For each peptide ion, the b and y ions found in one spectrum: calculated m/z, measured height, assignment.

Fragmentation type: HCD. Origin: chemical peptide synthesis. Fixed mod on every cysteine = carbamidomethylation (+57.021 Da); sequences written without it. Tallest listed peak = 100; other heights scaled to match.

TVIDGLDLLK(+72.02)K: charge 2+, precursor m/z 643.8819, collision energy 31
147.113 48 = y_1
201.123 100 = b_2
314.207 11 = b_3
347.229 18 = y_2
401.258 4 = y_6^2
429.234 1 = b_4
460.313 21 = y_3
486.256 21 = b_5
573.397 14 = y_4
599.340 1 = b_6
688.424 3 = y_5
714.367 3 = b_7
801.508 9 = y_6
827.451 4 = b_8
858.529 14 = y_7
1086.641 15 = y_9

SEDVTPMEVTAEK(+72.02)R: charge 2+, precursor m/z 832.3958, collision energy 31
175.119 9 = y_1
217.082 16 = b_2
332.109 53 = b_3
375.235 5 = y_2
431.177 11 = b_4
504.278 4 = y_3
518.261 1 = y_8^2
532.225 17 = b_5
566.787 11 = y_9^2
575.315 6 = y_4
617.311 4 = y_10^2
629.278 1 = b_6
666.845 1 = y_11^2
676.362 16 = y_5
760.318 1 = b_7
775.431 12 = y_6
889.361 1 = b_8
904.473 9 = y_7
988.429 1 = b_9
1035.514 6 = y_8
1089.477 1 = b_10
1132.567 100 = y_9
1233.614 16 = y_10
1289.557 1 = b_12
1332.683 1 = y_11
1447.710 2 = y_12
1576.752 1 = y_13

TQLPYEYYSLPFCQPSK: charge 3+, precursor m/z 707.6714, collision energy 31
147.113 9 = y_1
230.114 46 = b_2
234.145 5 = y_2
331.198 25 = y_3
343.198 8 = b_3
432.208 60 = y_7^2
440.250 2 = b_4
459.256 4 = y_4
488.750 3 = y_8^2
603.314 4 = b_5
619.287 17 = y_5
695.329 1 = y_11^2
732.356 28 = b_6
766.355 17 = y_6
863.408 100 = y_7
895.420 14 = b_7
976.492 5 = y_8
1058.483 3 = b_8
1063.524 10 = y_9
1145.515 1 = b_9
1226.587 2 = y_10
1389.651 1 = y_11

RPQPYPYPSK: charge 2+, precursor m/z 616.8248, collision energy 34
147.113 18 = y_1
234.145 19 = y_2
254.161 7 = b_2
321.672 14 = b_5^2
331.198 72 = y_3
370.198 12 = b_6^2
382.220 7 = b_3
451.730 1 = b_7^2
479.272 1 = b_4
494.261 3 = y_4
500.256 1 = b_8^2
543.772 1 = b_9^2
591.314 5 = y_5
642.336 39 = b_5
739.389 4 = b_6
754.377 1 = y_6
851.430 3 = y_7
902.452 100 = b_7
999.505 1 = b_8
1076.541 2 = y_9
1086.537 9 = b_9

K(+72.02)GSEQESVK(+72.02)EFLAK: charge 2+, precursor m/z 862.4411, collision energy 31
147.113 50 = y_1
218.150 78 = y_2
258.145 100 = b_2
331.234 54 = y_3
345.177 89 = b_3
474.219 35 = b_4
478.302 49 = y_4
559.272 19 = b_9^2
602.278 20 = b_5
607.345 37 = y_5
623.794 3 = b_10^2
690.356 2 = y_11^2
697.328 8 = b_11^2
731.321 22 = b_6
762.383 2 = y_13^2
807.461 66 = y_6
818.353 5 = b_7
906.529 24 = y_7
917.421 13 = b_8
993.562 53 = y_8
1117.537 4 = b_9
1122.604 51 = y_9
1246.580 9 = b_10
1250.663 36 = y_10
1379.705 14 = y_11
1393.648 2 = b_11
1466.737 22 = y_12
1506.732 1 = b_12
1523.759 19 = y_13

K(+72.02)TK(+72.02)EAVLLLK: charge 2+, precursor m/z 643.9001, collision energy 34
147.113 71 = y_1
260.197 76 = y_2
302.171 47 = b_2
351.687 2 = b_5^2
373.281 43 = y_3
486.365 45 = y_4
493.318 11 = y_8^2
502.287 24 = b_3
543.842 8 = y_9^2
585.433 17 = y_5
631.330 17 = b_4
656.471 45 = y_6
702.367 23 = b_5
785.513 63 = y_7
801.435 37 = b_6
914.519 30 = b_7
985.629 100 = y_8
1027.603 7 = b_8
1086.677 67 = y_9

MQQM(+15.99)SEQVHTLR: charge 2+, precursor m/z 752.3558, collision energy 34
175.119 73 = y_1
260.106 100 = b_2
526.310 96 = y_4
625.378 55 = y_5
969.511 88 = y_8

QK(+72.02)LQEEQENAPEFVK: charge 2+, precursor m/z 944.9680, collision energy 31
147.113 23 = y_1
246.181 18 = y_2
329.182 58 = b_2
393.250 26 = y_3
442.266 41 = b_3
522.292 3 = y_4
570.325 14 = b_4
619.345 100 = y_5
690.382 18 = y_6
699.367 9 = b_5
724.339 5 = y_12^2
804.425 29 = y_7
822.381 3 = b_13^2
828.410 2 = b_6
933.468 21 = y_8
956.468 1 = b_7
1061.526 16 = y_9
1085.511 3 = b_8
1190.569 30 = y_10
1199.554 1 = b_9
1270.591 1 = b_10
1319.611 23 = y_11
1447.670 26 = y_12
1560.754 34 = y_13

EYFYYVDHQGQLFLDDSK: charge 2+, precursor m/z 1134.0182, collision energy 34
147.113 33 = y_1
234.145 100 = y_2
293.113 99 = b_2
349.172 38 = y_3
440.182 52 = b_3
464.199 54 = y_4
577.283 37 = y_5
603.245 12 = b_4
724.351 33 = y_6
832.899 12 = y_14^2
837.435 17 = y_7
1022.515 34 = y_9
1245.521 16 = b_9
1287.633 19 = y_11
1302.543 9 = b_10
1402.660 18 = y_12
1430.601 15 = b_11
1501.728 16 = y_13